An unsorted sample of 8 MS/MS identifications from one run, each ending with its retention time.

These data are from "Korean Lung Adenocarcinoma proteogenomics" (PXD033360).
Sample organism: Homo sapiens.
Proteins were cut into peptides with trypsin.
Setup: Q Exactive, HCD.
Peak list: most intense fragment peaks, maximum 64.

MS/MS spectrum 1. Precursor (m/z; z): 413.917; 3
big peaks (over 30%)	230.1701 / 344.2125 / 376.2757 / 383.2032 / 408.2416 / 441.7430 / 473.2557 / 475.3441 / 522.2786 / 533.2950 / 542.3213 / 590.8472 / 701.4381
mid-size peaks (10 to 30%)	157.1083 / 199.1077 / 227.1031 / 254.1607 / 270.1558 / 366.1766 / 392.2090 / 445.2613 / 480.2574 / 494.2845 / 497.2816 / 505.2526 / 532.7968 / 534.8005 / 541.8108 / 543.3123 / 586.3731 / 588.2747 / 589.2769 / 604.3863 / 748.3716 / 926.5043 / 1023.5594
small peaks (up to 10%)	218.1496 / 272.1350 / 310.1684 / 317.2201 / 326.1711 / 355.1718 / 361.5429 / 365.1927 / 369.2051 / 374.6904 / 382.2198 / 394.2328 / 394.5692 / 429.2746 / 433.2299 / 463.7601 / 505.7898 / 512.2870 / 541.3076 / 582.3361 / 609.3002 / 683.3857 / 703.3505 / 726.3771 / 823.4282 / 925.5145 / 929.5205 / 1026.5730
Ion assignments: int(PE-28) (199.1077), int(PE) (227.1031), intact tag (230.1701), b2 (254.1607), b4(2+) (270.1558), b5-17(2+) (310.1684), int(PEV) (326.1711), b3-18 (365.1927), b3-17 (366.1766), b6-17(2+) (374.6904), y1 (376.2757), b3 (383.2032), prec-17(3+) (408.2416), y5(2+) (429.2746), y2 (475.3441), int(PERP) (480.2574), b4-17 (522.2786), y7(2+) (542.3213), y3-18 (586.3731), y3 (604.3863), int(PERPE) (609.3002), y4 (701.4381), b6-17 (748.3716)
Candidates: {"RPERPEVK(tmt)": 0.99}
RT (min): 62.7

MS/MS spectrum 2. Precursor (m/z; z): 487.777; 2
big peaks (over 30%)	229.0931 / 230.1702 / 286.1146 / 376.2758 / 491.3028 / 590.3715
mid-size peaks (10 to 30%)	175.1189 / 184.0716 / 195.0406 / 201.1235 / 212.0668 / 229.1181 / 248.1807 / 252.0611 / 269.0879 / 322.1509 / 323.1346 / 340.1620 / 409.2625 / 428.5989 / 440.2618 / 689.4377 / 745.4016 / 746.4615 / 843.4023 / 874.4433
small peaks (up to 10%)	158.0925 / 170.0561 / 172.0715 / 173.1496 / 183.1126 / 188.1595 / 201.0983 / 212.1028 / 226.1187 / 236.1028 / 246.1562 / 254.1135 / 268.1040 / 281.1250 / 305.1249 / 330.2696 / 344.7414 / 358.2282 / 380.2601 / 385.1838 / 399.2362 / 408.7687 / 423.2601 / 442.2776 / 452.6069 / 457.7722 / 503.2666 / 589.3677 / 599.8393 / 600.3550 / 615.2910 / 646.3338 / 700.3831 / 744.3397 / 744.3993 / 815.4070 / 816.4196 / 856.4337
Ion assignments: int(NG) (172.0715), a2 (201.0983), b2-17 (212.0668), b2 (229.0931), intact tag (230.1702), b3-18 (268.1040), b3-17 (269.0879), b3 (286.1146), y1 (376.2758), b4 (385.1838), y2 (491.3028), y3 (590.3715), y4 (689.4377), y5 (746.4615)
Candidates: {"NNGVVDK(tmt)": 0.98}
RT (min): 80.3

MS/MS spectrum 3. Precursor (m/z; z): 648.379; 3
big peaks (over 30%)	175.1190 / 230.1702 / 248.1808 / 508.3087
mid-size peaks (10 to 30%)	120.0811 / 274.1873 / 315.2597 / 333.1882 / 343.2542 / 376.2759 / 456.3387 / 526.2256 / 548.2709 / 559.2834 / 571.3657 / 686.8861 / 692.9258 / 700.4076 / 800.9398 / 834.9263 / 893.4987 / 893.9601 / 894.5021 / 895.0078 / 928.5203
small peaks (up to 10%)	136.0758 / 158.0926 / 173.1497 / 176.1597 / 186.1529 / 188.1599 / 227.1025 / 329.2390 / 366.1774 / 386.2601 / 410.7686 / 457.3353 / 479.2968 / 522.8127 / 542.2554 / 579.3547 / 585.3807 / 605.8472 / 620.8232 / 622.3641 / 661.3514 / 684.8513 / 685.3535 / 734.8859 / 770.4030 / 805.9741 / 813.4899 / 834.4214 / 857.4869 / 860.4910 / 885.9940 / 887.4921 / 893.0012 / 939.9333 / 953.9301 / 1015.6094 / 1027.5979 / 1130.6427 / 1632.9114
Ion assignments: y1-17 (158.0926), y1 (175.1190), int(PE) (227.1025), intact tag (230.1702), a1 (315.2597), y3 (333.1882), b1 (343.2542), b2 (456.3387), int(VK(tmt)) (457.3353), y7(2+) (508.3087), y5-17 (542.2554), y5 (559.2834), b3 (571.3657), y9(2+) (622.3641), y10(2+) (686.8861), b8(2+) (692.9258), b4 (700.4076), y12(2+) (800.9398), b10(2+) (805.9741), b5 (813.4899), b6 (928.5203), y7 (1015.6094), y8 (1130.6427)
Candidates: {"(tmt)-IIDELN(deam)VK(tmt)PEGTR": 0.99}
RT (min): 145.0

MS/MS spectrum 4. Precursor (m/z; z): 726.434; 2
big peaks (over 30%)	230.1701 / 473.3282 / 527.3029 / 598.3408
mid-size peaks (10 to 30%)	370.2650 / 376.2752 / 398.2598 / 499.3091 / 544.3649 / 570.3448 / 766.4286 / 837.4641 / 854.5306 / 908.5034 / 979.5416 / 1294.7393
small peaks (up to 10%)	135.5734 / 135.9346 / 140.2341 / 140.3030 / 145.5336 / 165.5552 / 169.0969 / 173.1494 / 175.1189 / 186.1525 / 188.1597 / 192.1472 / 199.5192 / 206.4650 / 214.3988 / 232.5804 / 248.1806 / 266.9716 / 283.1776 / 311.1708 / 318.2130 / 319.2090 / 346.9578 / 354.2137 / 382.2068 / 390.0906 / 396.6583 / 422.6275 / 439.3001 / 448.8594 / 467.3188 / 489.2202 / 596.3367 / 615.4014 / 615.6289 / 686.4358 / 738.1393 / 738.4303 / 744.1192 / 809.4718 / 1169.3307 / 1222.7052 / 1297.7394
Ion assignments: int(AP) (169.0969), intact tag (230.1701), int(APAA) (311.1708), a2 (370.2650), y1 (376.2752), int(PAAAA) (382.2068), b2 (398.2598), y2 (473.3282), a3 (499.3091), b3 (527.3029), y3 (544.3649), a4 (570.3448), b4 (598.3408), y4 (615.4014), y5 (686.4358), a6 (738.4303), b6 (766.4286), a7 (809.4718), b7 (837.4641), y7 (854.5306), b8 (908.5034), b9 (979.5416)
Candidates: {"(tmt)-PAEAPAAAAPK(tmt)": 0.99}
RT (min): 103.2

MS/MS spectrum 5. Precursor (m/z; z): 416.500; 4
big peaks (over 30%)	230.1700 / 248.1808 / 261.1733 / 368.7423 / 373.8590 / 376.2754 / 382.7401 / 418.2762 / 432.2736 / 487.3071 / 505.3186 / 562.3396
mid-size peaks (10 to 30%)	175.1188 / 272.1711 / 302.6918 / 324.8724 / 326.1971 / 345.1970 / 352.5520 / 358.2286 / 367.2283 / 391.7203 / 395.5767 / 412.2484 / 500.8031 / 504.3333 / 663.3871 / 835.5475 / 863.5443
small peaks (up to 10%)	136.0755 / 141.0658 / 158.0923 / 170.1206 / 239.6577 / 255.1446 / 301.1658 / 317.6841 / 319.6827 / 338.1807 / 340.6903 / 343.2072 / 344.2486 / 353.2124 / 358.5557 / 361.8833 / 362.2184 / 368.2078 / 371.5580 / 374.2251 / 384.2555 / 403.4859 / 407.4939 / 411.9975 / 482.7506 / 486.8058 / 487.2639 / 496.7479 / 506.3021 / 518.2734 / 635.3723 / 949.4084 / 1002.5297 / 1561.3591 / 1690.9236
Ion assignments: intact tag (230.1700), b3-17(2+) (317.6841), b3(2+) (326.1971), int(VHT) (338.1807), b4-17(2+) (374.2251), y1 (376.2754), b4(2+) (382.7401), y5-18(2+) (391.7203), prec-18(4+) (411.9975), prec-17(4+) (412.2484), b5(2+) (432.2736), y2-18 (487.3071), b6(2+) (500.8031), y2 (505.3186), b2-17 (506.3021), y3 (562.3396), y4 (663.3871), a5 (835.5475), b5 (863.5443)
Candidates: {"(tmt)-RHQLVHTGEK(tmt)": 0.95}
RT (min): 64.3

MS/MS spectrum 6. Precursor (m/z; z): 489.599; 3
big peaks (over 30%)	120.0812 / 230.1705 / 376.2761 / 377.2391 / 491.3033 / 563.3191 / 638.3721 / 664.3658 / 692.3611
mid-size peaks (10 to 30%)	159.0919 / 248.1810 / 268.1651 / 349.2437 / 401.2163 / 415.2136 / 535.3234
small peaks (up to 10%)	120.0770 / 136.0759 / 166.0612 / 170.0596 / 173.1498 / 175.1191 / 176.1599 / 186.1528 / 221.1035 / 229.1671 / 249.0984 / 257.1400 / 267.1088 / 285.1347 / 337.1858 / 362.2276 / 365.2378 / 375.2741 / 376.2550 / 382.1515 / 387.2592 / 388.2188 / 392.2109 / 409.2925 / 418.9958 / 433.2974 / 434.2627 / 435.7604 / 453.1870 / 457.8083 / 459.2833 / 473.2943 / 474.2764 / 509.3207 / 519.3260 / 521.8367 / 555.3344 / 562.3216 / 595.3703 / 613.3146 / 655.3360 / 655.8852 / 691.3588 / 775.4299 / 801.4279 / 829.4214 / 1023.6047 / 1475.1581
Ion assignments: immonium F (120.0812), immonium W (159.0919), intact tag (230.1705), int(EH-18) (249.0984), int(HF-28) (257.1400), int(EH) (267.1088), int(HF) (285.1347), a1 (349.2437), y1 (376.2761), b1 (377.2391), y4(2+) (388.2188), b4(2+) (415.2136), int(WEH) (453.1870), y2-18 (473.2943), y2-17 (474.2764), y2 (491.3033), a2 (535.3234), b2 (563.3191), y3 (638.3721), a3 (664.3658), b3 (692.3611), y4 (775.4299), a4 (801.4279), b4 (829.4214)
Candidates: {"(tmt)-FWEHFDK(tmt)": 0.99}
RT (min): 145.3

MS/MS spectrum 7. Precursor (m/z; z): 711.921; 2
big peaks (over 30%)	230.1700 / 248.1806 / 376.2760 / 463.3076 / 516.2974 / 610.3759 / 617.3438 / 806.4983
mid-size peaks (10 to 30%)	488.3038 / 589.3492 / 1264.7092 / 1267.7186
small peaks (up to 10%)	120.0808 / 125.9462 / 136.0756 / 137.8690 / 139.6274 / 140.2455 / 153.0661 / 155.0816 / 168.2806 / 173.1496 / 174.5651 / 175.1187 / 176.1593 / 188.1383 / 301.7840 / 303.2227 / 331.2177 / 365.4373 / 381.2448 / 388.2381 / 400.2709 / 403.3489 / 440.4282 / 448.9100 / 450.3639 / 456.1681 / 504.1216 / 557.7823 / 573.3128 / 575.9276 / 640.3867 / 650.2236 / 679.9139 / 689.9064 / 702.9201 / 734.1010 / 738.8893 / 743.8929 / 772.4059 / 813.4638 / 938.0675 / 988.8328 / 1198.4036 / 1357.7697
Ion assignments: immonium F (120.0808), intact tag (230.1700), a1 (303.2227), b1 (331.2177), y1 (376.2760), b2 (388.2381), y2 (463.3076), a3 (488.3038), b3 (516.2974), a4 (589.3492), y3 (610.3759), b4 (617.3438), prec-18(2+) (702.9201), y5 (806.4983), b6 (813.4638)
Candidates: {"(tmt)-TGQTPVFSK(tmt)": 0.99}
RT (min): 121.9

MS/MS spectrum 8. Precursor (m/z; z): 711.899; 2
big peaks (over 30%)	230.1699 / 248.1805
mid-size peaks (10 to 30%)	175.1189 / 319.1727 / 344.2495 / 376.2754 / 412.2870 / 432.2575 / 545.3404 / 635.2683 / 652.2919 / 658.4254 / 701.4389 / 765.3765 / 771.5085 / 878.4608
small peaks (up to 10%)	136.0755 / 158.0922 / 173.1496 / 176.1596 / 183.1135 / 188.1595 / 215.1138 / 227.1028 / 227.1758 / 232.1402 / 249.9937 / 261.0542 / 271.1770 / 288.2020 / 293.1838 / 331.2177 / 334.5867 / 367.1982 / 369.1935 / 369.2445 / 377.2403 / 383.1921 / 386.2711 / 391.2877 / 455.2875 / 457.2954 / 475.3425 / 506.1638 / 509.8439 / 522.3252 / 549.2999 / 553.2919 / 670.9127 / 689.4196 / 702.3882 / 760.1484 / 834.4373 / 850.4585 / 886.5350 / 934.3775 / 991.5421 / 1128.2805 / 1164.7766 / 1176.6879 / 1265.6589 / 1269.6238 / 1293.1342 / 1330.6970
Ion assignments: y1-17 (158.0922), y1 (175.1189), y2-17 (215.1138), int(II) (227.1758), intact tag (230.1699), y2 (232.1402), y3 (319.1727), b1 (386.2711), y4 (432.2575), int(DIII) (455.2875), y5 (545.3404), b3-17 (635.2683), b3 (652.2919), y6 (658.4254), b4 (765.3765), y7 (771.5085), b5 (878.4608), y8 (886.5350), b6 (991.5421)
Candidates: {"(tmt)-RC(triox)DIIIISGR": 0.90}
RT (min): 136.9